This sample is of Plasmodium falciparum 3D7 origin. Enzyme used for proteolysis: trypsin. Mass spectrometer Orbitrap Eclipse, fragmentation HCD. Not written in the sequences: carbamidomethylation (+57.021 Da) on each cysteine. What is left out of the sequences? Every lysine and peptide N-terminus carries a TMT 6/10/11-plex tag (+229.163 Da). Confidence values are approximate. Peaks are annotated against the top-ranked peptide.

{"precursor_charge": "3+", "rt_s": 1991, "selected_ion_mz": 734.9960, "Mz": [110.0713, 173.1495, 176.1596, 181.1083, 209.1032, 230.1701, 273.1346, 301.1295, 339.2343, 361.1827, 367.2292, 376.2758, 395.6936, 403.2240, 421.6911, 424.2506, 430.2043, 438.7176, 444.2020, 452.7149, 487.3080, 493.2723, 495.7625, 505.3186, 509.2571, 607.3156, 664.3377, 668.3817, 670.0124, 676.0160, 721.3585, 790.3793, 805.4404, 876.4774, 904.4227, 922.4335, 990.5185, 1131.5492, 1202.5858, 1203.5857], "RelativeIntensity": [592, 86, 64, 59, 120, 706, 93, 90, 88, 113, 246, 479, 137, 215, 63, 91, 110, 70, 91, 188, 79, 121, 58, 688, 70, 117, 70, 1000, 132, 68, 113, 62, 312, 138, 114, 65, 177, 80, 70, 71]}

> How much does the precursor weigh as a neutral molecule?
2201.966 Da [(m/z − 1.00728) × 3].

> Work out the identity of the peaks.
imm. H	110.0713
int. AH-28	181.1083
int. AH	209.1032
tag ion	230.1701
int. HY-28	273.1346
int. HY	301.1295
a(1)	339.2343
b(5)-98(2+)	361.1827
b(1)	367.2292
y(1)	376.2758
y(4)(2+)	403.2240
b(2)	424.2506
y(2)-18	487.3080
b(3)-98	493.2723
y(6)(2+)	495.7625
y(2)	505.3186
b(4)-98	607.3156
y(3)	668.3817
b(5)-98	721.3585
y(4)	805.4404
y(5)	876.4774
y(6)	990.5185

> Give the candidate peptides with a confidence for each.
HGS(+79.97)NNS(+79.97)NINAHYEK (confidence 99%)

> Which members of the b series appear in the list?
b1 and b2.

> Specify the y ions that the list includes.
y1, y2, y3, y4, y5 and y6.